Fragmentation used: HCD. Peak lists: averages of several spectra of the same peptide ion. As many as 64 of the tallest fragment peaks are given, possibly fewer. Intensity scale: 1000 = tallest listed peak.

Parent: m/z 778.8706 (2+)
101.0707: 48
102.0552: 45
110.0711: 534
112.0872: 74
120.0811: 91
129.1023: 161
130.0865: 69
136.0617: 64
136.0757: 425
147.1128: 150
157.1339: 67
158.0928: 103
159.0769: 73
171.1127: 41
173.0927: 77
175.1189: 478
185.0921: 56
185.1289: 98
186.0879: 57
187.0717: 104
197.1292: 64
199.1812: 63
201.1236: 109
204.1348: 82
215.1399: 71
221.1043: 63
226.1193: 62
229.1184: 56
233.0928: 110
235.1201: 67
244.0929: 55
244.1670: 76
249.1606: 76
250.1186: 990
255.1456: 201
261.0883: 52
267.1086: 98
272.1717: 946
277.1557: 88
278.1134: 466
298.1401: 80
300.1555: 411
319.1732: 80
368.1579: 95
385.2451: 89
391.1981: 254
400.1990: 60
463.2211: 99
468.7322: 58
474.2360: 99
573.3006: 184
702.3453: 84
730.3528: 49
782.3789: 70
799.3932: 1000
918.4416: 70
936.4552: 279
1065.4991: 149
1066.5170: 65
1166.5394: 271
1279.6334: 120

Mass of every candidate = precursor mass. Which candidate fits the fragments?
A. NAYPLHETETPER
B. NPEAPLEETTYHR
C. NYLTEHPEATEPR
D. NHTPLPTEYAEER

C

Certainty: high, 99%
Matched peaks: Imm-E 102.0552, Imm-H 110.0711, Imm-R-NH3 112.0872, Imm-Y 136.0757, y1-NH3 158.0928, AT internal 173.0927, y1 175.1189, LT-H2O internal 197.1292, LT internal 215.1399, HP internal 235.1201, YL-CO internal 249.1606, a2 250.1186, y2-NH3 255.1456, b2-NH3 261.0883, EH internal 267.1086, y2 272.1717, YL internal 277.1557, b2 278.1134, PEA internal 298.1401, TEH internal 368.1579, b3 391.1981, y7++ 400.1990, y8++ 468.7322, b4-H2O 474.2360, y5 573.3006, y6 702.3453, y7 799.3932, y8-H2O 918.4416, y8 936.4552, y9 1065.4991, y9 isotope 1066.5170, y10 1166.5394, y11 1279.6334